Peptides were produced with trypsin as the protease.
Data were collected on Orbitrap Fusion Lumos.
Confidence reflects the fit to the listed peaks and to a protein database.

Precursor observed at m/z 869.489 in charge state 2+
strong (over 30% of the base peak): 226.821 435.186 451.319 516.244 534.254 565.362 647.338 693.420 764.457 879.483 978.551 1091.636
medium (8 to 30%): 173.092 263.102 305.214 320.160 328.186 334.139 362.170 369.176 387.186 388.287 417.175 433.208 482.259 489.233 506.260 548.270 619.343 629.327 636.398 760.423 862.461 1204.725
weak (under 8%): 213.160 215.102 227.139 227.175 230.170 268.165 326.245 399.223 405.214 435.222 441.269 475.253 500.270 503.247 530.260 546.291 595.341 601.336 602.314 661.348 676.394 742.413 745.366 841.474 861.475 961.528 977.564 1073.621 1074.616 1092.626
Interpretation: TAFDVILVDAGANK[TMTpro] [near certain]
Mods: a TMTpro tag on K14; Monoisotopic mass: 1736.9633 Da; Protein's organism: Bdellovibrio bacteriovorus; Neutral mass: 1736.963 Da; Order not fixed by the main ion series: T1-A2
Identified fragments: {"451.319": "y1", "565.362": "y2", "636.398": "y3", "693.420": "y4", "764.457": "y5", "879.483": "y6", "978.551": "y7", "1091.636": "y8", "1204.725": "y9", "173.092": "b2", "320.160": "b3", "435.186": "b4", "534.254": "b5", "647.338": "b6", "760.423": "b7", "676.394": "y4-NH3", "861.475": "y6-H2O", "862.461": "y6-NH3", "961.528": "y7-NH3", "1073.621": "y8-H2O", "1074.616": "y8-NH3", "417.175": "b4-H2O", "516.244": "b5-H2O", "629.327": "b6-H2O", "742.413": "b7-H2O", "841.474": "b8-H2O", "506.260": "a5", "619.343": "a6", "213.160": "int VI", "215.102": "int DV", "227.175": "int IL", "263.102": "int FD", "326.245": "int VIL", "328.186": "int DVI", "334.139": "int AFD", "362.170": "int FDV", "399.223": "int LVDA", "433.208": "int AFDV", "441.269": "int DVIL", "475.253": "int FDVI", "305.214": "cleaved tag"}